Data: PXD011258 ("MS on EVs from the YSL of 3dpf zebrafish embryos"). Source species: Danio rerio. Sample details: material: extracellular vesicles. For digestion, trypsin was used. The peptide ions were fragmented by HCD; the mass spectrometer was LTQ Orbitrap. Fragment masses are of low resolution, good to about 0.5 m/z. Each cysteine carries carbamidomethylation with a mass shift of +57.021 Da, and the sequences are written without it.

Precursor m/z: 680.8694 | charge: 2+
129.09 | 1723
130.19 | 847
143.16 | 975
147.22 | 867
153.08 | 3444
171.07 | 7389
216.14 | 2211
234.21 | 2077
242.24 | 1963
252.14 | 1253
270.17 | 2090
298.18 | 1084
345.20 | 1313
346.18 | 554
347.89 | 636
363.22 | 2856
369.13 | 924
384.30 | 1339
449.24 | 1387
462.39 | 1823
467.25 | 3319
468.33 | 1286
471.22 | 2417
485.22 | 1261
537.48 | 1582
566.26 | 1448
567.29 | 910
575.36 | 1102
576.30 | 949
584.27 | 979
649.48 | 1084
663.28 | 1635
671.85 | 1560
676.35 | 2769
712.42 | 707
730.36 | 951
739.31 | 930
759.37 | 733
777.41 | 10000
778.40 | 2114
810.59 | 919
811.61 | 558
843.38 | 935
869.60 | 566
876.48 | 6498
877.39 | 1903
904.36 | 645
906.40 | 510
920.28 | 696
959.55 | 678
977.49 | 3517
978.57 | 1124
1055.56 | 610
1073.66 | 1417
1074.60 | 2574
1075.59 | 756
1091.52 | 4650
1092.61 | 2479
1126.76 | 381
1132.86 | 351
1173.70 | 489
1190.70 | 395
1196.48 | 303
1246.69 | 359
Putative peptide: [+42.0106]-AGVNTVTTLVESK (confidence 85%)
Modified residues: acetylation on the N-terminus; Molecular formula: C58H101N15O22; Mass error: -0.2 ppm; Bond coverage: 11 of 12; Species: Danio rerio; Neutral mass: 1359.724 Da; Stretches of unproven order: A1-G2
Ion assignments: 129.09 -> y1-H2O, 143.16 -> a2, 147.22 -> y1, 153.08 -> b2-H2O, 171.07 -> b2, 216.14 -> y2-H2O, 234.21 -> y2, 242.24 -> a3, 252.14 -> b3-H2O, 270.17 -> b3, 345.20 -> y3-H2O, 363.22 -> y3, 384.30 -> b4, 462.39 -> y4, 467.25 -> b5-H2O, 468.33 -> b5-H2O iso1, 485.22 -> b5, 537.48 -> y10-H2O²⁺, 566.26 -> b6-H2O, 575.36 -> y5, 584.27 -> b6, 671.85 -> prec-H2O²⁺, 676.35 -> y6, 759.37 -> y7-H2O, 777.41 -> y7, 778.40 -> y7 iso1, 876.48 -> y8, 877.39 -> y8 iso1, 959.55 -> y9-H2O, 977.49 -> y9, 978.57 -> y9 iso1, 1074.60 -> y10-NH3, 1075.59 -> y10-NH3 iso1, 1091.52 -> y10, 1092.61 -> y10 iso1, 1173.70 -> y11-NH3, 1190.70 -> y11, 1196.48 -> b12-H2O